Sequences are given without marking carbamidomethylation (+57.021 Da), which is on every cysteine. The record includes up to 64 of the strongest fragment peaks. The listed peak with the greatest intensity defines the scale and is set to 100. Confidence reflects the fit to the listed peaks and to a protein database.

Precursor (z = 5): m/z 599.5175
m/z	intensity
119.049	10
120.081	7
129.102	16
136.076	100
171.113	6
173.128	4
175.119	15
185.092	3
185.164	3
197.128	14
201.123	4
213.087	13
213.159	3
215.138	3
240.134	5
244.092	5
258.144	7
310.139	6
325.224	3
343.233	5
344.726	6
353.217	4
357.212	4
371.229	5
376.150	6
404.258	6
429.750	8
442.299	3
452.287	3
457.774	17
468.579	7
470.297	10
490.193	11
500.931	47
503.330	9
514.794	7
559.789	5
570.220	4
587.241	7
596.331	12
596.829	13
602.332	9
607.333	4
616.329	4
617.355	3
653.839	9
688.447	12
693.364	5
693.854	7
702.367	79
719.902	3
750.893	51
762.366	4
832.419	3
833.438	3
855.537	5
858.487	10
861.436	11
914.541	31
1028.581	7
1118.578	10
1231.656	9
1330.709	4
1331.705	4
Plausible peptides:
#1 LGSLVDEFKELVYPPDYNPEGKVTKR 99%
Modifications: none
Molecular formula: C137H213N33O42
Monoisotopic mass: 2992.5546 Da
Intensity explained: 86%
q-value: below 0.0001
Precursor neutral mass: 2992.551 Da
Annotation: 136.076 Imm-Y, 702.367 y12(2+), 750.893 y13(2+), 500.931 y13(3+), 914.541 y8, 457.774 y8(2+), 175.119 y1, 213.087 internal-PD, 596.829 y10(2+) isotope, 596.331 y10(2+), 688.447 y6, 861.436 b8, 490.193 internal-PDYN, 470.297 b5, 1118.578 b10, 503.330 y4, 653.839 y11(2+), 1231.656 b11, 468.579 y12(3+), 1028.581 y9, 120.081 Imm-F, 258.144 b3, 693.854 y12-NH3(2+), 587.241 internal-PPDYN, 514.794 y9(2+), 376.150 internal-PDY, 404.258 y3, 171.113 b2, 344.726 y6(2+), 310.139 internal-PPD, 240.134 b3-H2O, 693.364 y12-H2O(2+), 371.229 b4, 343.233 a4, 559.789 b10(2+), 353.217 b4-H2O, 357.212 internal-GSLV, 201.123 internal-SL, 1331.705 b12 isotope, 1330.709 b12, 616.329 b11(2+), 607.333 b11-H2O(2+), 173.128 internal-SL-CO, 832.419 y14(2+), 452.287 b5-H2O, 185.164 internal-LV-CO, 833.438 a8, 213.159 internal-LV, 185.092 internal-PD-CO, 442.299 a5

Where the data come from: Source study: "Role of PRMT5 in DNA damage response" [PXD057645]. The specimen is from Homo sapiens. Experimental condition: treatment: untreated. Peptides were generated by digestion with trypsin. Instrument: Orbitrap Exploris 240, HCD.